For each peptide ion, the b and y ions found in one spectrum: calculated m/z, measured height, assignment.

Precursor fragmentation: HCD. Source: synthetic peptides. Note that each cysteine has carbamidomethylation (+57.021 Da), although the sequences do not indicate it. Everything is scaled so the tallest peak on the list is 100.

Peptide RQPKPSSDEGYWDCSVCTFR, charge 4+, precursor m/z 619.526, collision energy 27
175.119(4) (y_1)
285.167(7) (b_2)
292.136(4) (y_4 2+)
322.187(4) (y_2)
423.235(12) (y_3)
465.202(11) (y_7 2+)
477.893(12) (b_12 3+)
516.236(4) (b_13 3+)
541.765(19) (b_10 2+)
583.266(100) (y_4)
623.297(96) (b_11 2+)
682.334(36) (y_5)
716.336(29) (b_12 2+)
769.366(39) (y_6)
773.850(50) (b_13 2+)
897.381(18) (b_15 2+)
929.397(24) (y_7)
1044.424(11) (y_8)

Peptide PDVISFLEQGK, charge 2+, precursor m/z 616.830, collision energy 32
147.113(3) (y_1)
204.134(9) (y_2)
213.087(100) (b_2)
312.155(91) (b_3)
332.193(19) (y_3)
425.239(9) (b_4)
461.235(17) (y_4)
512.271(2) (b_5)
574.320(17) (y_5)
659.340(2) (b_6)
721.388(20) (y_6)
772.424(1) (b_7)
808.420(87) (y_7)
901.467(1) (b_8)
921.504(50) (y_8)
1020.572(28) (y_9)
1135.599(27) (y_10)

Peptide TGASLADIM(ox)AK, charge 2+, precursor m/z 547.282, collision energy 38
147.113(7) (y_1)
159.076(100) (b_2)
218.150(12) (y_2)
230.114(23) (b_3)
317.146(7) (b_4)
365.185(27) (y_3)
389.212(1) (y_7 2+)
430.230(1) (b_5)
478.269(18) (y_4)
501.267(1) (b_6)
593.296(14) (y_5)
616.294(1) (b_7)
664.333(26) (y_6)
777.417(5) (y_7)
864.450(6) (y_8)
935.487(1) (y_9)
992.508(1) (y_10)

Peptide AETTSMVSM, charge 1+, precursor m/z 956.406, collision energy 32
201.087(98) (b_2)
237.090(66) (y_2)
302.135(50) (b_3)
490.214(100) (b_5)
621.255(70) (b_6)

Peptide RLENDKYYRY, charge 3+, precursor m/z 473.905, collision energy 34
182.081(4) (y_1)
200.121(1) (b_3 2+)
251.126(1) (y_3 2+)
270.192(23) (b_2)
314.656(1) (b_5 2+)
332.658(4) (y_4 2+)
338.182(26) (y_2)
378.704(1) (b_6 2+)
396.706(9) (y_5 2+)
399.235(40) (b_3)
454.219(9) (y_6 2+)
460.235(10) (b_7 2+)
501.246(100) (y_3)
511.241(3) (y_7 2+)
513.278(30) (b_4)
541.767(1) (b_8 2+)
575.762(1) (y_8 2+)
619.817(1) (b_9 2+)
628.305(54) (b_5)
632.304(1) (y_9 2+)
664.309(95) (y_4)
756.400(9) (b_6)
792.404(7) (y_5)
907.431(2) (y_6)
919.463(1) (b_7)
1021.474(1) (y_7)
1150.516(1) (y_8)
1263.600(1) (y_9)

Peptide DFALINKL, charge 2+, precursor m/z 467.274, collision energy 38
132.102(33) (y_1)
260.197(57) (y_2)
263.103(100) (b_2)
334.140(37) (b_3)
374.240(43) (y_3)
447.224(3) (b_4)
487.324(23) (y_4)
600.408(11) (y_5)
671.445(11) (y_6)

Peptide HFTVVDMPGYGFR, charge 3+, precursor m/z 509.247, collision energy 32
175.119(17) (y_1)
285.135(37) (b_2)
348.677(60) (y_6 2+)
379.209(13) (y_3)
386.182(10) (b_3)
485.251(19) (b_4)
542.272(19) (y_4)
584.319(9) (b_5)
599.294(63) (y_5)
696.346(100) (y_6)
699.346(63) (b_6)
827.387(4) (y_7)
942.414(3) (y_8)

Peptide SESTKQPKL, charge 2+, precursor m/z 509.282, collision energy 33
132.102(7) (y_1)
217.082(100) (b_2)
260.197(13) (y_2)
304.114(12) (b_3)
307.205(2) (y_5 2+)
331.161(1) (b_6 2+)
357.250(57) (y_3)
357.729(4) (y_6 2+)
401.245(38) (y_7 2+)
405.162(4) (b_4)
443.735(8) (b_8 2+)
465.766(11) (y_8 2+)
485.308(9) (y_4)
533.257(7) (b_5)
613.403(18) (y_5)
661.315(32) (b_6)
714.451(21) (y_6)
758.368(7) (b_7)
801.483(88) (y_7)
886.463(1) (b_8)
930.525(2) (y_8)

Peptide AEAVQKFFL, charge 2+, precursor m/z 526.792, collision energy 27
132.102(27) (y_1)
201.087(100) (b_2)
272.124(57) (b_3)
279.170(24) (y_2)
341.700(2) (y_5 2+)
371.193(10) (b_4)
387.711(2) (b_7 2+)
391.234(6) (y_6 2+)
426.239(2) (y_3)
426.753(3) (y_7 2+)
499.251(5) (b_5)
554.334(28) (y_4)
627.346(7) (b_6)
682.392(51) (y_5)
774.414(43) (b_7)
781.461(28) (y_6)
852.498(59) (y_7)
921.483(21) (b_8)
981.540(2) (y_8)

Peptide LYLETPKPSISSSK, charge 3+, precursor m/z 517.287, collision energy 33
147.113(58) (y_1)
234.145(10) (y_2)
277.155(40) (b_2)
353.193(11) (y_7 2+)
408.209(11) (y_4)
465.766(19) (y_9 2+)
516.290(35) (y_10 2+)
521.293(8) (y_5)
580.812(21) (y_11 2+)
637.354(100) (y_12 2+)
705.378(49) (y_7)
718.885(52) (y_13 2+)
833.473(16) (y_8)
930.525(25) (y_9)

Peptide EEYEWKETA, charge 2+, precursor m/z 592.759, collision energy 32
191.103(40) (y_2)
259.092(61) (b_2)
320.145(5) (y_3)
422.156(8) (b_3)
448.240(82) (y_4)
463.716(4) (y_7 2+)
551.198(7) (b_4)
634.320(100) (y_5)
763.362(35) (y_6)
926.425(35) (y_7)
994.415(7) (b_7)
1055.468(3) (y_8)

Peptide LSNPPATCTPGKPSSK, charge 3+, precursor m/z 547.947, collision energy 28
147.113(1) (y_1)
201.123(6) (b_2)
234.145(1) (y_2)
315.166(4) (b_3)
350.703(2) (y_7 2+)
401.227(1) (y_8 2+)
412.219(1) (b_4)
418.230(7) (y_4)
481.242(5) (y_9 2+)
531.766(2) (y_10 2+)
567.285(4) (y_11 2+)
580.309(1) (b_6)
603.346(1) (y_6)
615.811(35) (y_12 2+)
664.337(100) (y_13 2+)
700.399(7) (y_7)
721.359(10) (y_14 2+)
764.875(6) (y_15 2+)
801.446(1) (y_8)
961.477(1) (y_9)
1062.525(2) (y_10)
1133.562(1) (y_11)
1230.615(3) (y_12)